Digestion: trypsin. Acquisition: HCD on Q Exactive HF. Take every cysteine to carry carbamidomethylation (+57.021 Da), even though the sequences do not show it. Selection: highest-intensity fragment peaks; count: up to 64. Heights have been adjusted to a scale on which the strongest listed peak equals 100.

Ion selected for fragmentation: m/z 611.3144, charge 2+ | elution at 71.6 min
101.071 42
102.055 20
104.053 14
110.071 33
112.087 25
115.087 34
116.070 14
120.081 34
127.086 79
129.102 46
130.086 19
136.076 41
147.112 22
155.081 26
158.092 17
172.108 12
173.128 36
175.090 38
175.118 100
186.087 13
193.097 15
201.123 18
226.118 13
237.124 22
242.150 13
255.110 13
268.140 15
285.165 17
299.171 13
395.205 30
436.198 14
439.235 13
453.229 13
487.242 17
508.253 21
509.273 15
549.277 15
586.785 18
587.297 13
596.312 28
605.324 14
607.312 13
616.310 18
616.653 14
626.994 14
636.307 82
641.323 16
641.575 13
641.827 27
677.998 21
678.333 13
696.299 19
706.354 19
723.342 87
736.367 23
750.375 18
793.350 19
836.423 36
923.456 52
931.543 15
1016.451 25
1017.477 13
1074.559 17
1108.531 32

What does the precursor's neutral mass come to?
The m/z less the proton mass (1.00728), all multiplied by 2, is 1220.614 Da.

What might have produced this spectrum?
IGQSLSSLTCR - 99%

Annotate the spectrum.
y1 175.118; y3 436.198; y4 549.277; y5 636.307; y6 723.342; y7 836.423; y8 923.456; y10 1108.531; b3 299.171; y1-NH3 158.092; y8-H2O(2+) 453.229; imm. Q 101.071; imm. R-NH3 112.087